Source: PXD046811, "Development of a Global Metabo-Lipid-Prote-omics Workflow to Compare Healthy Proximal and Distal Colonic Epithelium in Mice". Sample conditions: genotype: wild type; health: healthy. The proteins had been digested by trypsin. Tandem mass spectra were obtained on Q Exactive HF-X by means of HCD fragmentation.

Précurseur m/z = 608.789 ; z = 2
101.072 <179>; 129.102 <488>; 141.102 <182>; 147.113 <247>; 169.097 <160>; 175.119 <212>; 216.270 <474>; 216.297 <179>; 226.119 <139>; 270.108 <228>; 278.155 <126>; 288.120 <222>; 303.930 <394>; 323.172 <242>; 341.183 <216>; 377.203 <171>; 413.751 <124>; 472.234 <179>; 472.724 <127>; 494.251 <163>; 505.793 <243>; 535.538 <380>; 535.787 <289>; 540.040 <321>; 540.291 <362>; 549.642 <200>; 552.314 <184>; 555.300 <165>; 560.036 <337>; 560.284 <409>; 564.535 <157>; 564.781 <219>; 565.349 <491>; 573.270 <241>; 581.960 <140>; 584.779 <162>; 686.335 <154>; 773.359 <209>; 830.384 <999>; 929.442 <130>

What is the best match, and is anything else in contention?
EGTVGSVDGHMK 99%

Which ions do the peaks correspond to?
[(147.113, "y1"), (278.155, "y2"), (472.234, "y4"), (686.335, "y6"), (773.359, "y7"), (830.384, "y8"), (929.442, "y9"), (288.120, "b3"), (129.102, "y1-H2O"), (270.108, "b3-H2O")]

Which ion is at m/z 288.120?
The ion at m/z 288.120 is b3, corresponding to the first 3 residues (EGT), charge 1+.